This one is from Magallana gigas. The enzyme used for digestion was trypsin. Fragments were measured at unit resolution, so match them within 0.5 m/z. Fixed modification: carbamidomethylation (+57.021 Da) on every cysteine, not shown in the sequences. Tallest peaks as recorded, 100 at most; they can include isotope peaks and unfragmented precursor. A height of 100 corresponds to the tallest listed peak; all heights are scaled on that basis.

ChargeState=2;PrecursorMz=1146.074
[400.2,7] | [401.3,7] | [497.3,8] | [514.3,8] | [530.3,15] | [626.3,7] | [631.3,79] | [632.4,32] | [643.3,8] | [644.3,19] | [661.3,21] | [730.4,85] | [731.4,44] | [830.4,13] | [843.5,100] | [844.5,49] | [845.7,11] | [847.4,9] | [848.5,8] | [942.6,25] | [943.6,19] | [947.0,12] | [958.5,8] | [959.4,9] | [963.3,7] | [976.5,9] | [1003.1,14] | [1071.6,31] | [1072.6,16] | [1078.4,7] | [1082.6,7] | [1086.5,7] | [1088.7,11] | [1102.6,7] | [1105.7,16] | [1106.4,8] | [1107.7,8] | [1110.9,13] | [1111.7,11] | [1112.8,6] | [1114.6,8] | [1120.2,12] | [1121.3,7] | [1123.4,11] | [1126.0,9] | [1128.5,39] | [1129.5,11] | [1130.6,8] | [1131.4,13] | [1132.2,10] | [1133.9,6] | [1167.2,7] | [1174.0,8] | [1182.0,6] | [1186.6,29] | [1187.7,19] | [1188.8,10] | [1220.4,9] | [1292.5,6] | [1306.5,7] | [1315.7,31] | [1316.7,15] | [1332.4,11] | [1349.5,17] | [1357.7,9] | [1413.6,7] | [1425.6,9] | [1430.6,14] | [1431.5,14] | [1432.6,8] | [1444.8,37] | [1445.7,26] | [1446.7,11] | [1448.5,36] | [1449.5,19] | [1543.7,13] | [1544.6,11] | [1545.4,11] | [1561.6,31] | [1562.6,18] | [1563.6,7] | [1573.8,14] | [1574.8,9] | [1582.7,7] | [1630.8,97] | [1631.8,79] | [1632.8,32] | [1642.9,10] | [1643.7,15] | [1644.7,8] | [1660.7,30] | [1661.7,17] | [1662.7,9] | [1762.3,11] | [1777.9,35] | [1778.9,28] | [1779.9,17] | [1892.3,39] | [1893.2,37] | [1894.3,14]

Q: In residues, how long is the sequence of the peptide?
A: Length: 20 residues.

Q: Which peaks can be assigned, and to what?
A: y(3) +ILR 401.3, y(4) +E 530.3, y(5) +T 631.3, y(6) +V 730.4, y(7) +I 843.5, y(8) +V 942.6, y(9) +E 1071.6, y(10) +D 1186.6, y(11) +E 1315.7, y(12) +E 1444.8, y(13) +E 1573.8, y(14) +G 1630.8, y(15) +F 1777.9, y(17) 2+ +IN 1003.1, b(4) 400.2, b(5) +N 514.3, b(6) +F 661.3, b(8) +GE 847.4, b(9) +E 976.5, b(11) +ED 1220.4, b(12) +E 1349.5, b(13) +V 1448.5, b(14) +I 1561.6, b(15) +V 1660.7, y(19)-H2O 2+ 1086.5, b(5)-NH3 497.3, b(6)-H2O 643.3, b(6)-NH3 644.3, b(8)-NH3 830.4, b(9)-H2O 958.5, b(9)-NH3 959.4, b(12)-NH3 1332.4, b(13)-H2O 1430.6, b(13)-NH3 1431.5, b(14)-H2O 1543.7, b(15)-NH3 1643.7, y(5) isotope 632.4, y(6) isotope 731.4, y(7) isotope 844.5, y(8) isotope 943.6, y(9) isotope 1072.6, y(10) isotope 1187.7, y(11) isotope 1316.7, b(13)-NH3 isotope 1432.6, y(12) isotope 1445.7, b(13) isotope 1449.5, b(14)-H2O isotope 1544.6, b(14) isotope 1562.6, y(13) isotope 1574.8, y(14) isotope 1631.8, b(15)-NH3 isotope 1644.7, b(15) isotope 1661.7, y(15) isotope 1778.9

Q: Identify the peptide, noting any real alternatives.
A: TGQINFGEEEDEVIVTEILR [0.99]

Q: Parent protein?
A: Uncharacterized protein (CGI_10006212, K1PVM7), residues 145 to 164 (shared; other genes: 3).

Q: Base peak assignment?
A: m/z: 843.5 | Ion: y(7) | Description: the last 7 residues (IVTEILR), charge 1+